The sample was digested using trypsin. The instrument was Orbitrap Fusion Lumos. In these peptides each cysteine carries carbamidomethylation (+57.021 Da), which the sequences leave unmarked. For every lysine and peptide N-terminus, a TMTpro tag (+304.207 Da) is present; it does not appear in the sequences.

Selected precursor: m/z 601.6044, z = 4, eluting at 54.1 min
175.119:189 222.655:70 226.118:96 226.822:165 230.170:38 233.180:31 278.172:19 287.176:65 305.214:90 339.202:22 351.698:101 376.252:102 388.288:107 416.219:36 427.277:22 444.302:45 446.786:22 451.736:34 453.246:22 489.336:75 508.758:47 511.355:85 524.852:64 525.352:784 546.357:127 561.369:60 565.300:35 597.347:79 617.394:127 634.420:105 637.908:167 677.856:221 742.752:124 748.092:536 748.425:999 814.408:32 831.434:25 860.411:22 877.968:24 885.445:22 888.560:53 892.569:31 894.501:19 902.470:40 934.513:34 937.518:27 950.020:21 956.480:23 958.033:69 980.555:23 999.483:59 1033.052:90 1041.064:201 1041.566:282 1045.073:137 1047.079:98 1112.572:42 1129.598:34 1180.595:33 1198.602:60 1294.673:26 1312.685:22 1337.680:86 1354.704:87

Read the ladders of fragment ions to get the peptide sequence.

The precursor ion (m/z 601.6044, charge 4+) has a neutral mass of 2402.388 Da.

From a start of water plus a proton (19.018), the y ions read from the C-terminal end:
y1 175.119: +156.101 = R
y3 444.302: +269.183 = possibly L/I + R (order not shown)
y 831.434: +387.132 = unidentified residues
y 902.470: +71.036 = A
y 1129.598: +227.128 = possibly A + R, or L/I + N, or Q + V (order not shown)
y 1354.704: +225.106 = possibly P + Q (order not shown)
How far from the last y ion to MH+? 1048.69 = unidentified residues

Reading the b ions from the N-terminus, with a proton (1.007) as the start:
b1 376.252: +375.245 = A with the terminal +304.21
b2 489.336: +113.084 = L/I
b3 546.357: +57.021 = G
b4 617.394: +71.037 = A

The complement of y 1354.704 lies 432.31 from b 617.394: K(+304.21)

Combined: ALGAK[225.106][227.128]A[387.132][269.183]R. These steps give only the mass of each gap. Mass does not tell L from I, so L stands for either.

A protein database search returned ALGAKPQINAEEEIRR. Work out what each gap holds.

225.106: PQ, 225.111 by calculation
227.128: IN, 227.127 by calculation
387.132: EEE, 387.128 by calculation
269.183: IR, 269.185 by calculation
Calculated mass 2402.389 Da; observed 2402.388 Da.

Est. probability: 99%
Interpreted peaks: 175.119 y1, 222.655 y3^2+, 226.118 int. PQ, 278.172 y4-H2O^2+, 287.176 y4^2+, 305.214 intact tag, 339.202 int. PQI, 351.698 y5^2+, 376.252 b1, 416.219 y6^2+, 427.277 y3-NH3, 444.302 y3, 451.736 y7^2+, 453.246 int. PQIN, 489.336 b2, 508.758 y8^2+, 525.352 b5^2+, 546.357 b3, 561.369 int. GAK, 565.300 y9^2+, 597.347 precursor-NH3^4+, 617.394 b4, 637.908 b7^2+, 677.856 y11^2+, 814.408 y6-NH3, 831.434 y6, 885.445 y7-NH3, 902.470 y7, 958.033 y14^2+, 980.555 b13^2+, 999.483 y8-NH3, 1112.572 y9-NH3, 1129.598 y9, 1337.680 y11-NH3, 1354.704 y11